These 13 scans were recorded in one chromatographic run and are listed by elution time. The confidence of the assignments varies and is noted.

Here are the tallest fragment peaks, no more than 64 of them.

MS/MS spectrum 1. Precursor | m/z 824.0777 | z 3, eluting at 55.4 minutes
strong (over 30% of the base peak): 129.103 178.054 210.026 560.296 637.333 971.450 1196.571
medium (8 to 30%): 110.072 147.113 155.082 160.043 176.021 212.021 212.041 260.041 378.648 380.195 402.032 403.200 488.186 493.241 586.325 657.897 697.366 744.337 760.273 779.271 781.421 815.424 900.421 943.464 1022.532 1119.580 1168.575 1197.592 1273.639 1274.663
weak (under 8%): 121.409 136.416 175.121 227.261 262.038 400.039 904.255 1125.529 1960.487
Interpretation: GDRGETGAVGAPGAPGPPGSPGPAGPTGK isolated at M+1 [0.90]
Matched intensity: 43%
Stretches of unproven order: G1-A8, V9-G10, P12-G13, P15-G16, P18-S20, P21-G28
Ion assignments: y1 at 147.11; y9 at 781.42; y12 at 1022.53; y13 at 1119.58; y13++ at 560.30; y15++ at 637.33; b8 at 744.34; b10 at 900.42; b11 at 971.45; b13 at 1125.53; b14 at 1196.57; y1-H2O at 129.10; y28-H2O++ at 1197.59; a11 at 943.46; a14 at 1168.58; internal PGAPG at 380.20; internal PGPPGS at 493.24

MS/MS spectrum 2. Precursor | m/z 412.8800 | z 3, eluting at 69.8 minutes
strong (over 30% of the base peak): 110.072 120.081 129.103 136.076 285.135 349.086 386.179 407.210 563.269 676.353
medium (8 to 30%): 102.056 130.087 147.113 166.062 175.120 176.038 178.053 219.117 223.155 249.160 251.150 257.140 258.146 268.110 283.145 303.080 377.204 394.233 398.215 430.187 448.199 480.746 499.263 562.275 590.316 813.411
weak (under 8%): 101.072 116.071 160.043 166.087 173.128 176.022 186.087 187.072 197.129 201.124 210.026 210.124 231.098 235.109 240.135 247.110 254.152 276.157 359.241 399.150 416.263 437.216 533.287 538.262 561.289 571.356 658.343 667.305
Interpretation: LYFHIGETEK [0.99]
Mass error: -0.4 ppm
Matched intensity: 69%
Stretches of unproven order: G6-E7
Ion assignments: y1 at 147.11; y2 at 276.16; y3 at 377.20; y5 at 563.27; y6 at 676.35; y7 at 813.41; y7++ at 407.21; y8++ at 480.75; y9++ at 562.28; b4 at 561.29; y1-H2O at 129.10; y1-NH3 at 130.09; y2-H2O at 258.15; y6-H2O at 658.34; a2 at 249.16; a4 at 533.29; internal GE at 187.07; internal HI-CO at 223.16; internal ET at 231.10; internal HI at 251.15; internal FH-CO at 257.14; internal FH at 285.14; internal HIGE at 437.22; internal YFH at 448.20; imm. E at 102.06; imm. H at 110.07; imm. F at 120.08; imm. Y at 136.08

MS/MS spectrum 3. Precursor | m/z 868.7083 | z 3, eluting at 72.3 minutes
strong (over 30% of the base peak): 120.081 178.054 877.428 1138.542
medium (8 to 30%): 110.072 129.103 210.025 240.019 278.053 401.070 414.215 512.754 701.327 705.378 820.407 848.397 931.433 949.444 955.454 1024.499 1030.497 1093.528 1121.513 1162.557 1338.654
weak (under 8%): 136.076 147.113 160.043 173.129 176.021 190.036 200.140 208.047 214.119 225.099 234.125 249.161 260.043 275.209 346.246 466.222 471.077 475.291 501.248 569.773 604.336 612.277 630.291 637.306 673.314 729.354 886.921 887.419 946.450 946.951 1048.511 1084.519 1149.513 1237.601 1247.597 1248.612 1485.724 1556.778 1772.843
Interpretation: LSSVC[Carbamidomethyl]MGQEDNM[Oxidation]TSVTN[Deamidated]HFSQSK [0.30]; else LSSVC[Carbamidomethyl]M[Oxidation]GQEDNMTSVTN[Deamidated]HFSQSK [0.20]; else LSSVC[Carbamidomethyl]MGQEDNM[Oxidation]TSVTNHFSQ[Deamidated]SK [0.05]
The fragments leave the site open.
Ion assignments, taking the likeliest candidate: y1 at 147.11; y7 at 848.40; y8 at 949.44; y9 at 1048.51; y1-H2O at 129.10; y8-H2O at 931.43; y8-H2O++ at 466.22; y9-H2O at 1030.50; a2 at 173.13; imm. H at 110.07; imm. F at 120.08

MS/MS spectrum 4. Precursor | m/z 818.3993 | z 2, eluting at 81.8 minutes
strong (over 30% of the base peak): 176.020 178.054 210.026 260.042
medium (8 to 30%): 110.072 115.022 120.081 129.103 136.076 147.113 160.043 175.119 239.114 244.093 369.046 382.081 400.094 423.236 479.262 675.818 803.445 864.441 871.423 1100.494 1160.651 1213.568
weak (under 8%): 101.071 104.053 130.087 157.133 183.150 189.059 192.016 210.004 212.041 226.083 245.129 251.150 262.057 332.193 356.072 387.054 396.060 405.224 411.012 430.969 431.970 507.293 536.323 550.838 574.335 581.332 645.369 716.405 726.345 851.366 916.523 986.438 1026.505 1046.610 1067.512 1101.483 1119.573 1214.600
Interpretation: AITHLNN[Deamidated]NFMFGQK [0.90]
Mass error: -2.1 ppm
Matched intensity: 24%
Stretches of unproven order: A1-I2, N8-F9, G12-Q13
Ion assignments: y1 at 147.11; y3 at 332.19; y4 at 479.26; y7 at 871.42; y8 at 986.44; y9 at 1100.49; y10 at 1213.57; y11++ at 675.82; y12++ at 726.35; b4 at 423.24; b5 at 536.32; b9 at 1026.51; y1-H2O at 129.10; y1-NH3 at 130.09; b4-H2O at 405.22; a2 at 157.13; imm. Q at 101.07; imm. M at 104.05; imm. H at 110.07; imm. F at 120.08

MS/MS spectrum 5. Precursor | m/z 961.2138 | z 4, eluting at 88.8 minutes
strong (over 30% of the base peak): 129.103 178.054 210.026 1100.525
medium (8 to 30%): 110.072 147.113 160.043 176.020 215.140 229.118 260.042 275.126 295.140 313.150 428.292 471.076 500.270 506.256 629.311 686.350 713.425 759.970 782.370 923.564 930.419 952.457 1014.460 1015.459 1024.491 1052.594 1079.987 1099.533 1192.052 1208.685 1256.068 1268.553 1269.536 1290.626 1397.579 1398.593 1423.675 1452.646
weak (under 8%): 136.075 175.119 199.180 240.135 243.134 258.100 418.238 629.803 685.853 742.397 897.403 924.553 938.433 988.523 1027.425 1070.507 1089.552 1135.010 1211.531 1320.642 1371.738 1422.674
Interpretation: HHPSNKEEEGLAN[Deamidated]GSAAEPAMPNTYGVEPLPQEVLK [0.75]
Ion assignments: y1 at 147.11; y6 at 713.43; y8 at 923.56; y9 at 1052.59; y11 at 1208.69; y12 at 1371.74; b2 at 275.13; b11++ at 629.80; b18++ at 930.42; b20++ at 1014.46; b21++ at 1079.99; y1-H2O at 129.10; imm. H at 110.07; imm. Y at 136.08

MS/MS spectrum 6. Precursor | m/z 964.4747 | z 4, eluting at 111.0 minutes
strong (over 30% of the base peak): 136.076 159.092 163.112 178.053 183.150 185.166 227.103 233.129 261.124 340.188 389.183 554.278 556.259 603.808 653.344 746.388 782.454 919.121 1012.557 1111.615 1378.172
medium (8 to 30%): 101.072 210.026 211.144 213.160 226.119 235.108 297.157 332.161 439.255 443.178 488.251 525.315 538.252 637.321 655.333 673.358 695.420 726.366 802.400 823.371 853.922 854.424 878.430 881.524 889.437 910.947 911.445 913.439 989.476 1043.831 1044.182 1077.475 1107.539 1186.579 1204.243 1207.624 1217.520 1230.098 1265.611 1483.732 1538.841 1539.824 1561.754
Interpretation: DTPELVAYPLPQASSSYMHGGNPSGSVVMVSGLHQLK isolated at M+1 [0.80]; else DTPELVAYPLPQ[Deamidated]ASSSYMHGGNPSGSVVMVSGLHQLK [0.05]
The 1 Da shift has two readings: isotope or deamidation.
Ion assignments, taking the likeliest candidate: y4 at 525.32; y6 at 695.42; y7 at 782.45; y8 at 881.52; y9 at 1012.56; y15 at 1538.84; y23++ at 1186.58; y24++ at 1230.10; y25++ at 1265.61; y27++ at 1378.17; y27+++ at 919.12; b4 at 443.18; b5 at 556.26; b6 at 655.33; b7 at 726.37; b8 at 889.44; b5-H2O at 538.25; b6-H2O at 637.32; internal PQA at 297.16; internal AYP at 332.16; internal PEL at 340.19; internal PELV at 439.26; internal PELVAY at 673.36; imm. Q at 101.07; imm. Y at 136.08

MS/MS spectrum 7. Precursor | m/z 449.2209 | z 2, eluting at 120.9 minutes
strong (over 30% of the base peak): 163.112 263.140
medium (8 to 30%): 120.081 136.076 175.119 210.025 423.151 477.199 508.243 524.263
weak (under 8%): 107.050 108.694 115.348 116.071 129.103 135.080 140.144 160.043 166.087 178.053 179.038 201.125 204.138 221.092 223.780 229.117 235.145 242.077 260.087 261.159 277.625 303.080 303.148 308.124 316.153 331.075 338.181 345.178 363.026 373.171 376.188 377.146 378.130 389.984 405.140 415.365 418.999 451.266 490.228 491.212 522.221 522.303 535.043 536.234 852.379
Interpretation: YGSDIVPF [0.99]
Mass error: -0.8 ppm
Matched intensity: 50%
Stretches of unproven order: Y1-G2
Ion assignments: y1 at 166.09; y2 at 263.14; b2 at 221.09; b3 at 308.12; b4 at 423.15; b5 at 536.23; b4-H2O at 405.14; a5 at 508.24; internal DI-CO at 201.13; internal DI at 229.12; internal GSD-H2O at 242.08; internal GSD at 260.09; internal SDI at 316.15; internal GSDI at 373.17; imm. F at 120.08; imm. Y at 136.08

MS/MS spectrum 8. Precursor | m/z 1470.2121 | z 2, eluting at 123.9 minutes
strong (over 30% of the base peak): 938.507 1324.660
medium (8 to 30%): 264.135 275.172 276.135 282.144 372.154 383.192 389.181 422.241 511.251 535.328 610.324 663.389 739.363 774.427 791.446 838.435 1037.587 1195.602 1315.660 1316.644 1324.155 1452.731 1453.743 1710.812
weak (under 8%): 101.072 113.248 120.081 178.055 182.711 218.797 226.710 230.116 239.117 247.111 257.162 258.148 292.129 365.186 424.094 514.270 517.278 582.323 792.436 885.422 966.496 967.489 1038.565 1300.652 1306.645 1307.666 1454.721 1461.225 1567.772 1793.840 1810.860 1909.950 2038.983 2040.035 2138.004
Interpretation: QYPPSTQVEVQN[Deamidated]DGAESAVFQQLFQK [0.80]; else QYPPSTQVEVQ[Deamidated]NDGAESAVFQQLFQK [0.15]
The fragments leave the site open.
Ion assignments, taking the likeliest candidate: y2 at 275.17; y3 at 422.24; y4 at 535.33; y5 at 663.39; y6 at 791.45; y7 at 938.51; y8 at 1037.59; y13 at 1452.73; y14 at 1567.77; y16 at 1810.86; y17 at 1909.95; y18 at 2038.98; y19 at 2138.00; y24++ at 1324.66; b2 at 292.13; b3 at 389.18; y2-H2O at 257.16; y2-NH3 at 258.15; y6-NH3 at 774.43; y11-NH3 at 1307.67; y16-NH3 at 1793.84; y24-H2O++ at 1315.66; b3-NH3 at 372.15; a1 at 101.07; a2 at 264.14; precursor-H2O++ at 1461.23; internal TQ at 230.12; internal FQ at 276.14; internal PPS at 282.14; internal PPST at 383.19; internal PPSTQ at 511.25; internal FQQL at 517.28; internal PPSTQV at 610.32; imm. F at 120.08; y13 M+1 at 1453.74

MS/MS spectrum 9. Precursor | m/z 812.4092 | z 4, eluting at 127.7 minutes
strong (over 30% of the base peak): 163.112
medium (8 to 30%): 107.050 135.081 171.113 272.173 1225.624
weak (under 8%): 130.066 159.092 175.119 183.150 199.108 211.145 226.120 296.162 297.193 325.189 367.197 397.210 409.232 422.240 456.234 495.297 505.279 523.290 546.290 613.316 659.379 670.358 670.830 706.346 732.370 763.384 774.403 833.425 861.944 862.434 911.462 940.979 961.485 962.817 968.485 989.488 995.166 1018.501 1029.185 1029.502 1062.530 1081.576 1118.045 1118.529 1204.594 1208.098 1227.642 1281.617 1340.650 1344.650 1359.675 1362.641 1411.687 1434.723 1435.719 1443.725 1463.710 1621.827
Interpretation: no peptide assigned

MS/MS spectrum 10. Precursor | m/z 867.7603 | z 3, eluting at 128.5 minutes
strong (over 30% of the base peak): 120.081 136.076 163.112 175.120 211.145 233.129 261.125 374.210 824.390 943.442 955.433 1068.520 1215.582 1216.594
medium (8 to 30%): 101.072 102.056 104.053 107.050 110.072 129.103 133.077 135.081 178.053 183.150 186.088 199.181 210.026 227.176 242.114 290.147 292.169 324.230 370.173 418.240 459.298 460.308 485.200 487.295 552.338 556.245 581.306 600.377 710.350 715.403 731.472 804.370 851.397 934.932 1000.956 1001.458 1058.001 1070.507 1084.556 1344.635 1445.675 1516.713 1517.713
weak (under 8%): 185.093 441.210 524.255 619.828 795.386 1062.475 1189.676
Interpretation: YPLIIDPSGQATEFIMNEYKDR isolated at M+1 [0.90]
Matched intensity: 76%
Stretches of unproven order: Y1-P2, P7-S8, G9-Q10
Ion assignments: y1 at 175.12; y2 at 290.15; y3 at 418.24; y4 at 581.31; y5 at 710.35; y6 at 824.39; y7 at 955.43; y8 at 1068.52; y9 at 1215.58; y10 at 1344.64; y11 at 1445.68; y12 at 1516.71; y14++ at 851.40; y16++ at 943.44; y17++ at 1000.96; b2 at 261.13; b3 at 374.21; b4 at 487.30; b5 at 600.38; b6 at 715.40; b10 at 1084.56; y16-NH3++ at 934.93; a2 at 233.13; a4 at 459.30; internal PL-CO at 183.15; internal PS at 185.09; internal GQ at 186.09; internal LI-CO at 199.18; internal PL at 211.15; internal LI at 227.18; internal PSG at 242.11; internal YK at 292.17; internal PLI at 324.23; internal PSGQ at 370.17; internal PSGQA at 441.21; internal PLIID at 552.34; imm. Q at 101.07; imm. E at 102.06; imm. M at 104.05; imm. F at 120.08; imm. Y at 136.08; y17++ M+1 at 1001.46; y9 M+1 at 1216.59; y12 M+1 at 1517.71

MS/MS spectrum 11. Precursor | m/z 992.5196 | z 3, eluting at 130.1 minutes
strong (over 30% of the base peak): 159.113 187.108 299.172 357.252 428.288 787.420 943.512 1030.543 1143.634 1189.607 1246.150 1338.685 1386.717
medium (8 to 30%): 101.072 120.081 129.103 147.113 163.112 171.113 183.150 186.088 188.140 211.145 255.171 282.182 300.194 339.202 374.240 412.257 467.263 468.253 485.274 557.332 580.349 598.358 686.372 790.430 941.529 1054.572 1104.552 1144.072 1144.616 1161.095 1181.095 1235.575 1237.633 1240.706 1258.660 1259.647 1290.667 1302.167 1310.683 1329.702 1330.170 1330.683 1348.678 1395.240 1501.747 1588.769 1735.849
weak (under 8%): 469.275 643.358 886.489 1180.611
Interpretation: SVLGDVGITEVFSDRADLSGITKEQ[Deamidated]PLK [0.40]
Ion assignments: y1 at 147.11; y3 at 357.25; y12 at 1329.70; y25++ at 1338.69; y26++ at 1395.24; b2 at 187.11; b3 at 300.19; b23++ at 1181.10; y1-H2O at 129.10; y25-NH3++ at 1330.17; y26-NH3++ at 1386.72; b3-H2O at 282.18; b4-H2O at 339.20; a2 at 159.11; imm. F at 120.08

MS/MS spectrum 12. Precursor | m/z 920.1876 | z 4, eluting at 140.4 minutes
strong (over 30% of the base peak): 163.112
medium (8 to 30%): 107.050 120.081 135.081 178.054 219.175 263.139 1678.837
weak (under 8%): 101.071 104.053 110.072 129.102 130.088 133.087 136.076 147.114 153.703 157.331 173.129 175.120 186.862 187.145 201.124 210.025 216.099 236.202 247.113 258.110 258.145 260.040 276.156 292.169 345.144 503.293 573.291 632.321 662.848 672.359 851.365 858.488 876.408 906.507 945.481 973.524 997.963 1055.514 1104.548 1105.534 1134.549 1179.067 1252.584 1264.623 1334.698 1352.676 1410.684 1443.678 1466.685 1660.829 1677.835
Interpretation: SKEDLVSQGFTEFTIEDFHNTFMDLIEQVEK isolated at M+1 [0.40]; else SKEDLVSQGFTEFTIEDFHN[Deamidated]TFMDLIEQVEK [0.35]
The 1 Da shift has two readings: isotope or deamidation.
Ion assignments, taking the likeliest candidate: y1 at 147.11; y2 at 276.16; y5 at 632.32; y7 at 858.49; y8 at 973.52; y9 at 1104.55; y11 at 1352.68; y16++ at 997.96; b5 at 573.29; b6 at 672.36; b25++ at 1466.69; b29+++ at 1134.55; y1-H2O at 129.10; y1-NH3 at 130.09; y2-H2O at 258.15; imm. Q at 101.07; imm. M at 104.05; imm. H at 110.07; imm. F at 120.08

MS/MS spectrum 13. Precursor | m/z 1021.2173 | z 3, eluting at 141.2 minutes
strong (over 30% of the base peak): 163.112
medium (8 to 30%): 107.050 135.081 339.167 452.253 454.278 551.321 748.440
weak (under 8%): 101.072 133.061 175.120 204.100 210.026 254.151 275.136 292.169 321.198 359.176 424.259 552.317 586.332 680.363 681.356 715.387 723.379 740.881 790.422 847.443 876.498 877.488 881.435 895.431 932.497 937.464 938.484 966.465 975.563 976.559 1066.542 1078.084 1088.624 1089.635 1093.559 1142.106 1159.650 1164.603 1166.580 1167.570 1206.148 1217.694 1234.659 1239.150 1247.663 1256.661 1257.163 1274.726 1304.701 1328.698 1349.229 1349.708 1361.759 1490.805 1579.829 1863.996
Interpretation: GLPPHLFGPLGPRM[Oxidation]SQLFHRTIGSGASSK [0.35]; else TLTIGSAGKTFSATGWKVGWVLGPDHIMK isolated at M+3 [0.25]; else IASGLGLAWIVGRVLYAYGYYTGEPSKR isolated at M+1 [0.05]
Another sequence also explains some of the peaks.
Ion assignments, taking the likeliest candidate: y12 at 1247.66; y25++ at 1349.23; y22-NH3++ at 1142.11; imm. Q at 101.07

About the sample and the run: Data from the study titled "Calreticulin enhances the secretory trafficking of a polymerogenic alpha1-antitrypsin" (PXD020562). Sample from Homo sapiens. Sample conditions: strain: Huh7.5; material: hepatoma cells; treatment: transfected with eYFP-ATZ; extract: GFP-Trap pull-down of eYFP-ATZ. The digestion used trypsin. Note that fragmentation was by HCD.